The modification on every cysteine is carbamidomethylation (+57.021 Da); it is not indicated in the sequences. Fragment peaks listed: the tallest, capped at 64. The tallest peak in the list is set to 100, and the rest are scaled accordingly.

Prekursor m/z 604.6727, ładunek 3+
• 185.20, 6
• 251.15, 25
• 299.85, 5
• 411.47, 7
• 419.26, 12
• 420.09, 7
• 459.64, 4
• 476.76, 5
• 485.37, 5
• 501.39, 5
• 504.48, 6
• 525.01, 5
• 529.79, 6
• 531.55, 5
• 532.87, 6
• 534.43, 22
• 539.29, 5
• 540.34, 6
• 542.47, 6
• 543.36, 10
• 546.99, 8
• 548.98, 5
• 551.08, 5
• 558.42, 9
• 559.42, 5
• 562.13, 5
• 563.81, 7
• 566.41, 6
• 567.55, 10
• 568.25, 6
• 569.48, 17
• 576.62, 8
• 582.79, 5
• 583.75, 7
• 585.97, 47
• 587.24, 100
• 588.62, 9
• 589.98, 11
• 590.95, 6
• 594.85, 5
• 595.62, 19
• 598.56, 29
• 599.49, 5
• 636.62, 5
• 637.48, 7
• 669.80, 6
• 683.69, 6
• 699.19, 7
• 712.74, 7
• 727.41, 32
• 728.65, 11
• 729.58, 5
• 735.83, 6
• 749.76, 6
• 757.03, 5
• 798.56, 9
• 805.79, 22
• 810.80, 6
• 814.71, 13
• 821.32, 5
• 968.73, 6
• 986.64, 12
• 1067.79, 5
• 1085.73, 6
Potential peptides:
1. AILIETDETVEPLAVAK (secure)
Modified residues: none
Elemental formula: C81H138N18O28
Calculated monoisotopic mass: 1810.9928 Da
Error: +1.9 ppm
Bonds covered: 8 of 16
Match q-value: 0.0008
Observed mass: 1810.996 Da
Marked peaks: 185.20 b2+ | 251.15 y5++ | 411.47 b4+ | 501.39 y5+ | 534.43 b10-H2O++ | 540.34 b5+ | 543.36 b10++ | 585.97 y11++ | 598.56 y6+ | 599.49 y6+ iso1 | 727.41 y7+ | 805.79 y15-H2O++ | 814.71 y15++ | 986.64 b9+ | 1085.73 b10+

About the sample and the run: Peptides were generated by digestion with trypsin. Instrument for these spectra: LTQ Orbitrap Elite. Fragment tolerance: 0.5 m/z.